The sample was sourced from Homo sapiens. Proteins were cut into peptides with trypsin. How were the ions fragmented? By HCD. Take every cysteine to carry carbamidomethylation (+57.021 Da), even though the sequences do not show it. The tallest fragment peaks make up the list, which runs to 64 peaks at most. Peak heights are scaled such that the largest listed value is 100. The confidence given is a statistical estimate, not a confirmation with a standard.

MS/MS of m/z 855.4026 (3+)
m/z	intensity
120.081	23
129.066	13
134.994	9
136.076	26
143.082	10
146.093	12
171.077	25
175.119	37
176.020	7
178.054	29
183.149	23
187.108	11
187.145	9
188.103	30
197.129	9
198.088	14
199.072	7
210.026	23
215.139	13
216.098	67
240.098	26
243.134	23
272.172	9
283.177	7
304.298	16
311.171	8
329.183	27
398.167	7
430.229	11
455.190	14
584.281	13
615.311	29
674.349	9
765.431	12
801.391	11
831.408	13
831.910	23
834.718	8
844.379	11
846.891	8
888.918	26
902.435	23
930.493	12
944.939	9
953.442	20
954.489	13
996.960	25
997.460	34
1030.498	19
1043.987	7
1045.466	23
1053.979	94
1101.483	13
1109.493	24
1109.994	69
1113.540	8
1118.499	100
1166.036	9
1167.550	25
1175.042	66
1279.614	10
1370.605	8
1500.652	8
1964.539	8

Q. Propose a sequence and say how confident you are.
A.
1) NTLENSEDSFFLHQTWGQGPEK [probable, 90%]

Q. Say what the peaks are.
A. 120.081 [immonium F] | 187.108 [y3++] | 187.145 [TL-CO internal] | 188.103 [a2] | 197.129 [TL-H2O internal] | 198.088 [b2-H2O] | 199.072 [b2-NH3] | 215.139 [TL internal] | 216.098 [b2] | 243.134 [LE internal] | 311.171 [b3-H2O] | 329.183 [b3] | 430.229 [y4] | 584.281 [y10++] | 615.311 [y6] | 801.391 [y7] | 831.408 [y14++] | 831.910 [y14++ M+1] | 888.918 [y15++] | 902.435 [y8] | 944.939 [y16-NH3++] | 953.442 [y16++] | 996.960 [y17++] | 997.460 [y17++ M+1] | 1030.498 [y9] | 1045.466 [y18-NH3++] | 1053.979 [y18++] | 1109.493 [y19-H2O++] | 1109.994 [y19-NH3++] | 1118.499 [y19++] | 1166.036 [y20-H2O++] | 1167.550 [y10] | 1175.042 [y20++]

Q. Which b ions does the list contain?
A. b2 and b3.

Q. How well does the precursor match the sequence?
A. Referenced to the computed m/z of 855.3945, the error is +9.5 ppm.

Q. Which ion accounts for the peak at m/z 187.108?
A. It is y3++ at m/z 187.108: the last 3 residues (PEK), charge 2+.

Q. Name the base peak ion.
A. For m/z 1118.499, the assignment is y19++: the last 19 residues (ENSEDSFFLHQTWGQGPEK), charge 2+.